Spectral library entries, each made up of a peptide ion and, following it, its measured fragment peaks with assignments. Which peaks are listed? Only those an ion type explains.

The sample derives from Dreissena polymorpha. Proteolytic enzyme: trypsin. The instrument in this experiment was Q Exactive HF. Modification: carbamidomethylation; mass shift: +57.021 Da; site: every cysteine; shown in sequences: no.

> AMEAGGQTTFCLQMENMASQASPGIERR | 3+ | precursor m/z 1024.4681
314.145 : 0.15 <int(AGGQ)>
331.221 : 0.28 <y2>
332.127 : 0.56 <b3>
364.213 : 0.15 <y6^2>
460.186 : 0.12 <b5>
708.854 : 0.12 <y13^2>
709.354 : 0.13 <y13^2+i>
773.382 : 0.11 <y14^2>
797.419 : 0.14 <y7-17>
838.896 : 0.17 <y15^2>
839.405 : 0.21 <y15^2+i>
902.927 : 0.25 <y16^2>
959.468 : 0.25 <y17^2>
1039.481 : 0.46 <y18^2>
1113.016 : 0.57 <y19^2>
1163.545 : 0.83 <y20^2>
1205.560 : 0.11 <y21-17^2>
1214.069 : 0.73 <y21^2>
1269.575 : 0.17 <y22-17^2>
1278.093 : 0.16 <y22^2>
1278.601 : 0.28 <y22^2+i>
1298.096 : 0.11 <y23-17^2>
1306.601 : 0.36 <y23^2>
1326.598 : 0.16 <y24-17^2>
1335.115 : 1.00 <y24^2>
1362.131 : 0.12 <y25-17^2>
1370.641 : 0.47 <y25^2>
1426.149 : 0.13 <y26-18^2>
1435.156 : 0.31 <y26^2>
Match confidence: 0.99

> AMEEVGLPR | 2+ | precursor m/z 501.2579
70.066 : 0.25 <P immonium>
72.081 : 0.31 <V immonium>
84.045 : 0.22 <E-18 immonium>
86.097 : 0.79 <L/I immonium>
102.055 : 0.09 <E immonium>
104.053 : 0.18 <M immonium>
112.087 : 0.04 <R-17 immonium>
175.090 : 1.00 <a2>
175.118 : 0.29 <y1>
203.085 : 0.43 <b2>
241.082 : 0.08 <int(EE-18)>
255.145 : 0.37 <y2-17>
259.091 : 0.15 <int(EE)>
272.171 : 0.38 <y2>
332.126 : 0.11 <b3>
390.131 : 0.04 <int(MEE)>
442.277 : 0.79 <y4>
541.346 : 0.51 <y5>
652.376 : 0.07 <y6-18>
670.387 : 0.47 <y6>
781.417 : 0.11 <y7-18>
799.431 : 0.68 <y7>
Match confidence: 0.99

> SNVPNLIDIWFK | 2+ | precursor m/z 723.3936
120.081 : 0.07 <F immonium>
129.102 : 0.07 <y1-18>
130.086 : 0.03 <y1-17>
147.113 : 0.07 <y1>
159.092 : 0.06 <W immonium>
174.087 : 0.05 <a2>
185.055 : 0.11 <b2-17>
199.181 : 0.06 <int(LI-28)>
202.082 : 1.00 <b2>
212.103 : 0.19 <int(PN)>
227.175 : 0.02 <int(LI)>
228.134 : 0.02 <int(NL)>
273.156 : 0.02 <a3>
294.180 : 0.09 <y2>
301.150 : 0.08 <b3>
325.186 : 0.14 <int(PNL)>
342.203 : 0.03 <int(LID)>
415.197 : 0.02 <int(DIW)>
438.269 : 0.03 <int(PNLI)>
480.261 : 0.13 <y3>
553.298 : 0.14 <int(PNLID)>
573.319 : 0.04 <y9^2>
593.344 : 0.09 <y4>
666.380 : 0.05 <int(PNLIDI)>
708.371 : 0.11 <y5>
821.451 : 0.09 <y6>
1048.579 : 0.07 <y8>
1145.633 : 0.23 <y9>
Match confidence: 0.99